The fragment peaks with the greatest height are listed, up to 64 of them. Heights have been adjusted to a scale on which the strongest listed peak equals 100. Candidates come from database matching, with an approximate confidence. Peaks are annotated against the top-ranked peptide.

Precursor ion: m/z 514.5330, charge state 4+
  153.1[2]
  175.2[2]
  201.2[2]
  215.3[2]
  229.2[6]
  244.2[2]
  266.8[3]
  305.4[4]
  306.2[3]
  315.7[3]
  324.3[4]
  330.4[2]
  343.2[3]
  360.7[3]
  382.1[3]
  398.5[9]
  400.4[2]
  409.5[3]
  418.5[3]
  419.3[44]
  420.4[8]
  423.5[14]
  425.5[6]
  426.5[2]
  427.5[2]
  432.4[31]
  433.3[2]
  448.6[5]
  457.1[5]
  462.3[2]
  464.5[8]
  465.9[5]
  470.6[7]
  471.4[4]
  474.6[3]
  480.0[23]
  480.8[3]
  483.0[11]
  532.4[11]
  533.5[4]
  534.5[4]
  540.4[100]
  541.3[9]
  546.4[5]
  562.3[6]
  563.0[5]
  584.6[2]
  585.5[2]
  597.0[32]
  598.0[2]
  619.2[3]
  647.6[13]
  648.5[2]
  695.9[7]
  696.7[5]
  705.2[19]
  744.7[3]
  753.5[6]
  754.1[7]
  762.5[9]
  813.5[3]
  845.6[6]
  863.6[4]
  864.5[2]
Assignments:
175.2  y1
398.5  y7³⁺
419.3  b1
420.4  b1 13C
432.4  y8³⁺ or b5²⁺
464.5  y9-H2O³⁺
480.0  b6-H2O²⁺
483.0  y5²⁺
532.4  b2
533.5  b2 13C
540.4  y6²⁺
597.0  y7²⁺
647.6  y8²⁺ or b3
705.2  y9²⁺
762.5  b4 or y10²⁺
863.6  b5
864.5  b5 13C
Leading candidate: [iTRAQ8plex]-NLDDTIDDEK[iTRAQ8plex]LR (near certain, 99%)
Modifications: an iTRAQ 8-plex tag on the N-terminus and an iTRAQ 8-plex tag on K10; Chemical formula: C73[13C]14H147N23[15N]2O31; Theoretical neutral mass: 2054.1105 Da; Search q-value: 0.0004; Precursor neutral mass: 2054.103 Da; Order not shown by the fragments: D4-T5, D8-L11

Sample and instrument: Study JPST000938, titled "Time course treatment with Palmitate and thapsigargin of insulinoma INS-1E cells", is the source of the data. The specimen is from Rattus rattus. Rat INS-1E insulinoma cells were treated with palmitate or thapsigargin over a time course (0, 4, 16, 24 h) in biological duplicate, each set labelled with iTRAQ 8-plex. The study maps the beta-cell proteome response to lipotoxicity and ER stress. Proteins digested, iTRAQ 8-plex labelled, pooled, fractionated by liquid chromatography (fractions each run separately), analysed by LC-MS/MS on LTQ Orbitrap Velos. Sample conditions: material: INS-1E insulinoma cells; strain: INS-1E. The protein sample was treated with trypsin for digestion. Tandem mass spectra were obtained on LTQ Orbitrap Velos by means of CID fragmentation. The fragment scans are low resolution (about ±0.5 m/z).